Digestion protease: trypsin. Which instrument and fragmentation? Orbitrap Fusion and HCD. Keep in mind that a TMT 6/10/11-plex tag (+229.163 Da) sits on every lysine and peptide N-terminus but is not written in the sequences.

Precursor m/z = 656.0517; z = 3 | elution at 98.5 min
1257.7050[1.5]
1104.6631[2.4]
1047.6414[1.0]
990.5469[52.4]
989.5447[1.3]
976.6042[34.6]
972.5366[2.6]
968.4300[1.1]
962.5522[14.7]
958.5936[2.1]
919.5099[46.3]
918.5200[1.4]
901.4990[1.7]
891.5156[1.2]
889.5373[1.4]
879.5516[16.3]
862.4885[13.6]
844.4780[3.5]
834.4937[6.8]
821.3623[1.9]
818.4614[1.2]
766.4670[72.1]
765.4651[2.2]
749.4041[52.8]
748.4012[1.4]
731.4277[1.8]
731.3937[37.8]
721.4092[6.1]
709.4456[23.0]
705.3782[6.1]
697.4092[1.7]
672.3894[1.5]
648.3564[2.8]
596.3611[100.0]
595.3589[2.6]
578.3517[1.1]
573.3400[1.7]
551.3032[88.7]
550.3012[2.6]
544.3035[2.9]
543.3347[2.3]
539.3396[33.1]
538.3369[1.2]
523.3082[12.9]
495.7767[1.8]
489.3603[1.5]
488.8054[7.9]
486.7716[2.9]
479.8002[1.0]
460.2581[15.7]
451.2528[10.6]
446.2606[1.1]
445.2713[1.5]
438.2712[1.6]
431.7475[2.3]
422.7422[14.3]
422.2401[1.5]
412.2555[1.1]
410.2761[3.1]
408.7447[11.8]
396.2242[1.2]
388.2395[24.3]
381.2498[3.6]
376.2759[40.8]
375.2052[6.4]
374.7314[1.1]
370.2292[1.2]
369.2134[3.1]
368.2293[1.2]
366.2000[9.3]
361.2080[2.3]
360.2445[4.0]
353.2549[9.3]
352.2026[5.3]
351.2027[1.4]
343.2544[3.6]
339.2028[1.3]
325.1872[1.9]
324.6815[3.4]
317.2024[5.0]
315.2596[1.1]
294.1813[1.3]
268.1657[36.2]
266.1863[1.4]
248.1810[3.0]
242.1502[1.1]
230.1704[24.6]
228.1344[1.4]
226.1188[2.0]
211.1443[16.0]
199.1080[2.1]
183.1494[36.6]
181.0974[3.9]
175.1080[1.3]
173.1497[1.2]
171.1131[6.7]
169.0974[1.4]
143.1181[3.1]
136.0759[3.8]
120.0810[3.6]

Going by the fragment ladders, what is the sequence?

Charge 3+ and m/z 656.0517 put the neutral mass of the precursor at 1965.133 Da.

The y-ion series, read from the C-terminus, with a start of 19.018 (water plus a proton):
y1 376.2759: +357.2581 = K(+229.16)
y2 539.3396: +163.0637 = Y
y3 596.3611: +57.0215 = G
y4 709.4456: +113.0845 = L/I
y5 766.4670: +57.0214 = G
y6 879.5516: +113.0846 = L/I
y7 976.6042: +97.0526 = P
y8 1047.6414: +71.0372 = A
y9 1104.6631: +57.0217 = G
Going from the last y ion to the whole peptide (MH+): 861.48 = unidentified residues

Stepping through the b ions from the N-terminus, beginning from a proton (1.007):
b1 317.2024: +316.1951 = S with the terminal +229.16
b2 388.2395: +71.0371 = A
b3 551.3032: +163.0637 = Y
b4 648.3564: +97.0532 = P
b5 749.4041: +101.0477 = T
b6 862.4885: +113.0844 = L/I
b7 919.5099: +57.0214 = G
b8 990.5469: +71.0370 = A
b ion 1257.7050: +267.1581 = unidentified residues

Sequence matched: SAYPTLGAPLGLGYK (theoretical mass 1965.134 Da). The masses do not tell L from I, so that choice is not read from the ladders.

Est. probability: 99%
Peak assignments: 376.2759 = y1, 539.3396 = y2, 596.3611 = y3, 709.4456 = y4, 766.4670 = y5, 879.5516 = y6, 976.6042 = y7, 488.8054 = y7^2, 1047.6414 = y8, 1104.6631 = y9, 317.2024 = b1, 388.2395 = b2, 551.3032 = b3, 648.3564 = b4, 749.4041 = b5, 862.4885 = b6, 919.5099 = b7, 990.5469 = b8, 1257.7050 = b11, 578.3517 = y3-H2O, 370.2292 = b2-H2O, 731.3937 = b5-H2O, 844.4780 = b6-H2O, 901.4990 = b7-H2O, 972.5366 = b8-H2O, 360.2445 = a2, 523.3082 = a3, 721.4092 = a5, 834.4937 = a6, 891.5156 = a7, 962.5522 = a8, 143.1181 = internal-LG-CO, 169.0974 = internal-AP, 171.1131 = internal-LG, 181.0974 = internal-PT-H2O, 183.1494 = internal-PL-CO, 199.1080 = internal-PT, 211.1443 = internal-PL, 226.1188 = internal-GAP, 228.1344 = internal-GLG, 242.1502 = internal-LGA, 268.1657 = internal-PLG, 339.2028 = internal-LGAP, 369.2134 = internal-PTLG, 381.2498 = internal-PLGL, 438.2712 = internal-PLGLG, 136.0759 = Y immonium, 230.1704 = whole tag